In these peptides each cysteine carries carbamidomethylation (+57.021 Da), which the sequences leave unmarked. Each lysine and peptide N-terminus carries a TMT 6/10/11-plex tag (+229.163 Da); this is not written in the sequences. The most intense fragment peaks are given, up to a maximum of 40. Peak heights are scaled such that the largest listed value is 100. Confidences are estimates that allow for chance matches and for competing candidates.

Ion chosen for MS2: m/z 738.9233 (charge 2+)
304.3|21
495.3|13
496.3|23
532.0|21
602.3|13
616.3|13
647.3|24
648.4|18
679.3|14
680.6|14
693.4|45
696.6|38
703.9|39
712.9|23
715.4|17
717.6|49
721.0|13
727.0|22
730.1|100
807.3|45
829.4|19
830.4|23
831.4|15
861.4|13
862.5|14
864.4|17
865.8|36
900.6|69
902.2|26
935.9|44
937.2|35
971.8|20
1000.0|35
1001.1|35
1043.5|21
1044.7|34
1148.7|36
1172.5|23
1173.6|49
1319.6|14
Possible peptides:
1. VTGEVFVGAVNR (90%)
Molecular formula: C63[13C]4H110N17[15N]O19
Calculated mass: 1475.8299 Da
Error: +1.4 ppm
Species: Mus musculus
Measured neutral mass: 1475.832 Da
Annotated peaks: [(496.3, "y_9^2"), (616.3, "b_4"), (715.4, "b_5"), (730.1, "parent-18^2"), (861.4, "y_8"), (862.5, "b_6"), (1148.7, "y_11")]

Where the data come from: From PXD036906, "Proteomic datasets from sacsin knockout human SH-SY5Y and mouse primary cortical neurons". Material from Mus musculus was analysed. The digest was prepared with trypsin. Precursors were fragmented using CID. The fragment scans are low resolution (about ±0.5 m/z).